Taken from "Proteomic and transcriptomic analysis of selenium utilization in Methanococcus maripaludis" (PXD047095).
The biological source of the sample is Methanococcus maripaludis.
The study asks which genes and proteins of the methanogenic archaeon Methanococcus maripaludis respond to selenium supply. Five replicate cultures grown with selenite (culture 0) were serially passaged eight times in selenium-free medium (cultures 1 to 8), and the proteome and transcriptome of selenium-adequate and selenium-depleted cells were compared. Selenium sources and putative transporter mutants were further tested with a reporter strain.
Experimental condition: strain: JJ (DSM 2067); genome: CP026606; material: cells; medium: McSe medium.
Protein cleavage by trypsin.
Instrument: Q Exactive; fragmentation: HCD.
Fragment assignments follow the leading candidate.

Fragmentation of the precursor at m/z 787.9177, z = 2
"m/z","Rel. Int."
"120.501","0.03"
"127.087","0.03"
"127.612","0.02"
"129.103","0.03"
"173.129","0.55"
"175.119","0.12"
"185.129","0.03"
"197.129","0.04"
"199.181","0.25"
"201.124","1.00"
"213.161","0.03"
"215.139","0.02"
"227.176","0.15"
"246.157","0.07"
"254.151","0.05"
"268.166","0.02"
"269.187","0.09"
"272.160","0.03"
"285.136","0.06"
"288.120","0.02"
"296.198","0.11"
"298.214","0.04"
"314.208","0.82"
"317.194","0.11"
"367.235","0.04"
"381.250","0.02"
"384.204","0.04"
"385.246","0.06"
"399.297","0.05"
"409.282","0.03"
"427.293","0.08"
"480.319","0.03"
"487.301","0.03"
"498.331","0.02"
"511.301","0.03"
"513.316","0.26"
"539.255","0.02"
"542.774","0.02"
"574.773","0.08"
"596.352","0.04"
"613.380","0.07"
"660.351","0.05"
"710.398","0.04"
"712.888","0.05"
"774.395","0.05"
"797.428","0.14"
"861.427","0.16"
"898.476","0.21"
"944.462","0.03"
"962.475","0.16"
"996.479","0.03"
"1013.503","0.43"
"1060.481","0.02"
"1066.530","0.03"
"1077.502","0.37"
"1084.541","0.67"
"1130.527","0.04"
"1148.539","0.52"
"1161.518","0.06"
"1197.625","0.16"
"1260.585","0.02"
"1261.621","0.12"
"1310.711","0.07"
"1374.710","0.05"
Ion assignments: 173.13 -> a2; 175.12 -> y1; 185.13 -> int. IA; 197.13 -> int. PV; 199.18 -> int. LI-CO; 201.12 -> b2; 213.16 -> int. VL; 227.18 -> int. LI; 246.16 -> y2; 268.17 -> int. PVA; 288.12 -> int. AN(deam)T; 296.20 -> b3-H2O; 298.21 -> int. LIA; 314.21 -> b3; 317.19 -> y3; 399.30 -> a4; 409.28 -> b4-H2O; 427.29 -> b4; 480.32 -> b5-H2O; 498.33 -> b5; 513.32 -> y5; 539.26 -> y10 2+; 542.77 -> y11-CH4SO 2+; 574.77 -> y11 2+; 596.35 -> y6-CH4SO; 660.35 -> y6; 710.40 -> y7-CH4SO; 774.40 -> y7; 797.43 -> y8-CH4SO; 861.43 -> y8; 898.48 -> y9-CH4SO; 944.46 -> y9-H2O; 962.48 -> y9; 1013.50 -> y10-CH4SO; 1060.48 -> y10-NH3; 1077.50 -> y10; 1084.54 -> y11-CH4SO; 1130.53 -> y11-H2O; 1148.54 -> y11; 1197.63 -> y12-CH4SO; 1261.62 -> y12; 1310.71 -> y13-CH4SO; 1374.71 -> y13
Suggested sequence: TVLIAN(deam)TSNM(ox)PVAAR
Reliability: 0.99
Chemical formula: C66H115N19O23S; Error: +4.7 ppm; Intensity explained: 90%; Bonds covered: 12 of 14; Organism: Methanococcus maripaludis; Measured neutral mass: 1573.821 Da; Order not fixed by the main ion series: T1-V2, P11-V12